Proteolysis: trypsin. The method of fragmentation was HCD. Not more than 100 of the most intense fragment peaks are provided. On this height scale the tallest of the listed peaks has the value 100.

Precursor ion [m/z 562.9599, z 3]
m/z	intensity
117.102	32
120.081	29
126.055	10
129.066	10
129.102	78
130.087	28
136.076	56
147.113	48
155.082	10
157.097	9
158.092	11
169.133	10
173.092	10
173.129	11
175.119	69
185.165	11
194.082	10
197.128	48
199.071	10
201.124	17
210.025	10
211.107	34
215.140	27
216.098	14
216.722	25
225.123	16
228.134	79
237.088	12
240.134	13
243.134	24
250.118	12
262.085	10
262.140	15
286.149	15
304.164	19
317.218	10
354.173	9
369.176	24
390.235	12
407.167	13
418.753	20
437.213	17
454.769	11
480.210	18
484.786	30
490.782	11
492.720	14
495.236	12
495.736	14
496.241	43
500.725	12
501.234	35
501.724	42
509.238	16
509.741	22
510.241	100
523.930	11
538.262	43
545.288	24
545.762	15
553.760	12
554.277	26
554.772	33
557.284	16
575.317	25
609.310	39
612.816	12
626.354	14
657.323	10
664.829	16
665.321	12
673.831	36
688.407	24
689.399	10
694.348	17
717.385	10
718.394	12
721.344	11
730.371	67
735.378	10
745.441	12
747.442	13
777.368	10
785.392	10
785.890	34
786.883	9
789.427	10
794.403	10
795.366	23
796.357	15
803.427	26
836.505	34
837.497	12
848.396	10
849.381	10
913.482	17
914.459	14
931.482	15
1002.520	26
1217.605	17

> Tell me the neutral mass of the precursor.
Multiplying (m/z − 1.00728) by 3 gives a neutral mass of 1685.858 Da.

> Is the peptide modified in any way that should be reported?
None to report.

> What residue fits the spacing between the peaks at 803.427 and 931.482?
gap=128.055; residue=glutamine (Q); residue mass=128.059

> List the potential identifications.
VQIESQAQDLGQKDK
Est. probability: 99%

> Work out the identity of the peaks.
y1-H2O	129.102
y1-NH3	130.087
y1	147.113
b2-NH3	211.107
b2	228.134
y2	262.140
y3	390.235
y5	575.317
y11++	609.310
y12-H2O++	664.829
y12-NH3++	665.321
y12++	673.831
y13++	730.371
y14-H2O++	785.392
y14-NH3++	785.890
y14++	794.403
y7	803.427
y8-H2O	913.482
y8-NH3	914.459
y8	931.482
y9	1002.520
y11	1217.605

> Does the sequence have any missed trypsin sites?
1; cleavage was missed after K13.

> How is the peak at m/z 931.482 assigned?
The annotation at m/z 931.482 is y8, which stands for the last 8 residues (QDLGQKDK), charge 1+.